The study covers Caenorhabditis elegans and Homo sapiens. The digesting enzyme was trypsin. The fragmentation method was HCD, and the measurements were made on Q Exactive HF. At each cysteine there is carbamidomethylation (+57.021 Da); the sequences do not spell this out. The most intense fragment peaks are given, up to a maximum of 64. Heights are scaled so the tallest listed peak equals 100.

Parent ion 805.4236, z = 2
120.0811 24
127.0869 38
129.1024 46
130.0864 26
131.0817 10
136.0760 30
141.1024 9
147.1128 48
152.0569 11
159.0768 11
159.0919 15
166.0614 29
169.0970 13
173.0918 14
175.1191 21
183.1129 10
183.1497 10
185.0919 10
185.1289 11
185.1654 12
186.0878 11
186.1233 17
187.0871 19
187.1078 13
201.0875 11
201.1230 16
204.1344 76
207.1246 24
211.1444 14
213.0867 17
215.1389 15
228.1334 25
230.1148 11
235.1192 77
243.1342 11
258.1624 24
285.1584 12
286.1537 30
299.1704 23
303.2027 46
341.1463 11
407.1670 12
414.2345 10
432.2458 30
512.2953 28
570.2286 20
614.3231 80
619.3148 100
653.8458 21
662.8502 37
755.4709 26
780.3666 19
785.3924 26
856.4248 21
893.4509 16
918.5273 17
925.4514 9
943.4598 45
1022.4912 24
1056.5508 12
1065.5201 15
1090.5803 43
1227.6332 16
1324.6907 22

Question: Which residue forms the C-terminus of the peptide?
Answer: Lysine (K)

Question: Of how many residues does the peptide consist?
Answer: 14 residues in total.

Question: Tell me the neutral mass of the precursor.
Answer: Multiplying (m/z − 1.00728) by 2 gives a neutral mass of 1608.833 Da.

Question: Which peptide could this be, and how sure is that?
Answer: VWPHGDYPLIEVGK
Probability: 99%
Close rivals: none

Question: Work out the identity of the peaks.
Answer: 129.1024 y(1)-H2O+; 130.0864 y(1)-NH3+; 136.0760 Imm-Y; 147.1128 y(1)+; 159.0919 Imm-W; 183.1497 internal PL-CO; 186.1233 y(2)-H2O+; 187.1078 y(2)-NH3+; 204.1344 y(2)+; 207.1246 internal PH-CO; 211.1444 internal PL; 215.1389 internal IE-CO; 235.1192 internal PH; 243.1342 internal IE; 258.1624 a(2)+; 286.1537 b(2)+; 303.2027 y(3)+; 407.1670 internal PHGD; 414.2345 y(4)-H2O+; 432.2458 y(4)+; 570.2286 internal PHGDY; 614.3231 y(11)++; 653.8458 y(12)-H2O++; 662.8502 y(12)++; 755.4709 y(7)+; 918.5273 y(8)+; 1065.5201 b(9)+; 1090.5803 y(10)+; 1227.6332 y(11)+; 1324.6907 y(12)+

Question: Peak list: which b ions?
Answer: b2 and b9.

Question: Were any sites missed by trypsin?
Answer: No missed cleavages.

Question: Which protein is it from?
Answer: Catalase-2 (ctl-1, O61235, Caenorhabditis elegans), residues 298 to 311 (shared; other genes: 2).